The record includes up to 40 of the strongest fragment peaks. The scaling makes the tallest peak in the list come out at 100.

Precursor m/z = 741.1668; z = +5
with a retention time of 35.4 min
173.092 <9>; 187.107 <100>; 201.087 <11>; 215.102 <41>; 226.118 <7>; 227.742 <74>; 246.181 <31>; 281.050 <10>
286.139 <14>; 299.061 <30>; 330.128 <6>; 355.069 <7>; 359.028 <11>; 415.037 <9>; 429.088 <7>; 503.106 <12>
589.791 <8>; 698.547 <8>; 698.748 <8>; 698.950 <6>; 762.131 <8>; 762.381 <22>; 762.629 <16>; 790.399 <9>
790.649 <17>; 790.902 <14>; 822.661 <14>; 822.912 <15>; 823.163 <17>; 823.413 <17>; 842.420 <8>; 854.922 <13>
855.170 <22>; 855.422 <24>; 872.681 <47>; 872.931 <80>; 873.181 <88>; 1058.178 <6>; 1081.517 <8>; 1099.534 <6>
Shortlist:
1. DVAEEISNYRPTIDTLHEQAGALPQAHAESPDVK (confidence 60%)
Neutral mass: 3700.798 Da
Fragment matches: {"187.107": "a2", "215.102": "b2", "246.181": "y2", "286.139": "b3", "330.128": "int. AEE", "589.791": "y11++", "842.420": "y24+++", "1081.517": "y10"}

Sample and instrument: Enzyme: trypsin. Fragmentation: HCD.